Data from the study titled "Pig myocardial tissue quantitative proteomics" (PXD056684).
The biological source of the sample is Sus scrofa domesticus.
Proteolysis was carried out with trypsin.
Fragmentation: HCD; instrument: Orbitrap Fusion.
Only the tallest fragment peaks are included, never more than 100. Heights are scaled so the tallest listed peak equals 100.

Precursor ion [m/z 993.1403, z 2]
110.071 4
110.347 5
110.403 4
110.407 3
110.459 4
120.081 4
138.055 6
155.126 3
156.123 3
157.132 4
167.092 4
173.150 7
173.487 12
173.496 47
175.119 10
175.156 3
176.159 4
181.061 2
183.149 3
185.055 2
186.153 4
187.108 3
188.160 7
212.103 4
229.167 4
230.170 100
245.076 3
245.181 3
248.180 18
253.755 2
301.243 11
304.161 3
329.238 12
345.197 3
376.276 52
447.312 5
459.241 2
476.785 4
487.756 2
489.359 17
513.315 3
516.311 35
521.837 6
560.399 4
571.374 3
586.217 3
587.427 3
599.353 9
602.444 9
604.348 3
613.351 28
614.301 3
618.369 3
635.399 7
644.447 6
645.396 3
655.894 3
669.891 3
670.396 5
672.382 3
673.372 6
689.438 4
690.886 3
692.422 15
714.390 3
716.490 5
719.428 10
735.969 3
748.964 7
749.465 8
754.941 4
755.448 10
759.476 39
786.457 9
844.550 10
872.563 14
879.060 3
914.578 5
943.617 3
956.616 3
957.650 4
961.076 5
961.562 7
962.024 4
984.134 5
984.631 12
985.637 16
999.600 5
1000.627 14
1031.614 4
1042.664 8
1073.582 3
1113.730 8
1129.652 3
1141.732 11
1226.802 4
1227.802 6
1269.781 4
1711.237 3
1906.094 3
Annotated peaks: 230.170 is cleaved tag; 376.276 is y1; 489.359 is y2; 513.315 is b6-NH3++; 521.837 is b6++; 571.374 is b7++; 602.444 is y3; 635.399 is b8++; 644.447 is b2; 692.422 is b9++; 716.490 is y4; 748.964 is b10++; 749.465 is b10++ M+1; 759.476 is b3; 844.550 is y5; 872.563 is b4; 943.617 is y6; 957.650 is a5; 984.134 is prec-H2O++; 984.631 is prec-NH3++; 985.637 is b5; 1000.627 is y7; 1042.664 is b6; 1113.730 is y8; 1141.732 is b7; 1226.802 is y9; 1227.802 is y9 M+1; 1269.781 is b8
Putative peptide: [+229.1629]-GK[+229.1629]DLIGVQNLLK[+229.1629]
Probability correct: 99%
Modified residues: a TMT 6/10/11-plex tag on the N-terminus, a TMT 6/10/11-plex tag on K2 and a TMT 6/10/11-plex tag on K12
Calculated mass: 1984.2653 Da
Mass error: +0.4 ppm
Backbone bonds with an ion: 10 of 11
From protein: Spectrin alpha chain, non-erythrocytic 1 (SPTAN1, A0A0B8RZ36)
Residues: 813-824
Neutral mass: 1984.266 Da
Order taken from the database: G1-K2